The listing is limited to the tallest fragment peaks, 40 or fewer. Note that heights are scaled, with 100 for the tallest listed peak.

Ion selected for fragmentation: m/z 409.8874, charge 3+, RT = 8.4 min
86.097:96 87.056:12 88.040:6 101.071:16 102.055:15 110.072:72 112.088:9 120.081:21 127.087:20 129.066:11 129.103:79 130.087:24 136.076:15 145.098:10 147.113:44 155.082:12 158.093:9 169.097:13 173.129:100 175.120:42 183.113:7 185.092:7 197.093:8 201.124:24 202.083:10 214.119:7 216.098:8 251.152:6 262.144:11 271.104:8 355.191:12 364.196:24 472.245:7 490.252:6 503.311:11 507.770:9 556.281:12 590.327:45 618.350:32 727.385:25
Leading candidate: VNSSLHSQISR
Probability: 90%
Also possible: nothing close
Calculated monoisotopic mass: 1226.6367 Da
Mass error: +2.9 ppm
Intensity explained: 44%
Cleavages seen: 4 of 10
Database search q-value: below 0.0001
Organism: Mus musculus
Neutral mass: 1226.640 Da
Order taken from the database: V1-N2, S3-L5, S7-S10
Explained peaks: 86.097 -> imm. L/I; 87.056 -> imm. N; 101.071 -> imm. Q; 110.072 -> imm. H; 112.088 -> imm. R-NH3; 158.093 -> y1-NH3+; 175.120 -> y1+; 197.093 -> b2-NH3+; 214.119 -> b2+; 355.191 -> y6-H2O++; 364.196 -> y6++; 507.770 -> y9++; 556.281 -> y10-NH3++; 590.327 -> y5+; 727.385 -> y6+

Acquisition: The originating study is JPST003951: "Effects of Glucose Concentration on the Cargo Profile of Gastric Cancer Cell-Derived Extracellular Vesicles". The sample analysed here came from Mus musculus. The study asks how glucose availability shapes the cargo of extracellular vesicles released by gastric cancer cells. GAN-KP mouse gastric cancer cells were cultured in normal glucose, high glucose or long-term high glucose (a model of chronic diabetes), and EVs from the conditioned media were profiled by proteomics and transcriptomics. Experimental condition: strain: GAN-KP gastric cancer cells; material: extracellular vesicles from conditioned medium. Protein cleavage by trypsin. Recorded on Q Exactive.